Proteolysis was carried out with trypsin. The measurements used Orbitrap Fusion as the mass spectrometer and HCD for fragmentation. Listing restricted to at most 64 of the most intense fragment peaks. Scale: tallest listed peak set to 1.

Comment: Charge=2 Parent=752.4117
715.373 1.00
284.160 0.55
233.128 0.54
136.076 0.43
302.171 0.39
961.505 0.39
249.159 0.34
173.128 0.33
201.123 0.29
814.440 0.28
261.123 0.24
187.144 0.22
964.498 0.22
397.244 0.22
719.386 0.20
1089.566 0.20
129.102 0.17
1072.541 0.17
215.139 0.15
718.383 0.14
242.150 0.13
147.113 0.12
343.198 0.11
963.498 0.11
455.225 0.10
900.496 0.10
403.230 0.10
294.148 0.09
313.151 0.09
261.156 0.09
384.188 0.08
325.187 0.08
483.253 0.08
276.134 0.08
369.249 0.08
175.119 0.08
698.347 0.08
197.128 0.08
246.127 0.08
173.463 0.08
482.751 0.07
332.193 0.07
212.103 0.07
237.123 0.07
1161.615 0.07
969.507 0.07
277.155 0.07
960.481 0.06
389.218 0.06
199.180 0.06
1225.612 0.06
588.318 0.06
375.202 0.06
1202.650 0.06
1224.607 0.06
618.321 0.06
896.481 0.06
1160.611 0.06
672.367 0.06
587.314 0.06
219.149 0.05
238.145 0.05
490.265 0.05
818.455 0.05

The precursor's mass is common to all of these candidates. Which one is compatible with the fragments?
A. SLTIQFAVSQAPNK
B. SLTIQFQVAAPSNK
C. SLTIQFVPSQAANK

Choice C (SLTIQFVPSQAANK). Count the b and y ions that match: 8 for A, 10 for B and 12 for C.

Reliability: almost certain
Labelled peaks: y1-H2O = 129.102; y1 = 147.113; a2 = 173.128; internal LT-CO = 187.144; internal VP = 197.128; b2 = 201.123; internal LT = 215.139; internal IQ = 242.150; y2 = 261.156; internal QF = 276.134; b3-H2O = 284.160; b3 = 302.171; internal PSQ = 313.151; internal TIQ-H2O = 325.187; y3 = 332.193; internal TIQ = 343.198; internal QFV = 375.202; internal PSQA = 384.188; internal IQF = 389.218; b4-H2O = 397.244; y4 = 403.230; internal PSQAA = 455.225; internal TIQF = 490.265; y6 = 618.321; b6-H2O = 672.367; y7-NH3 = 698.347; y7 = 715.373; y8 = 814.440; y9 = 961.505; y10-NH3 = 1072.541; y10 = 1089.566; y11 = 1202.650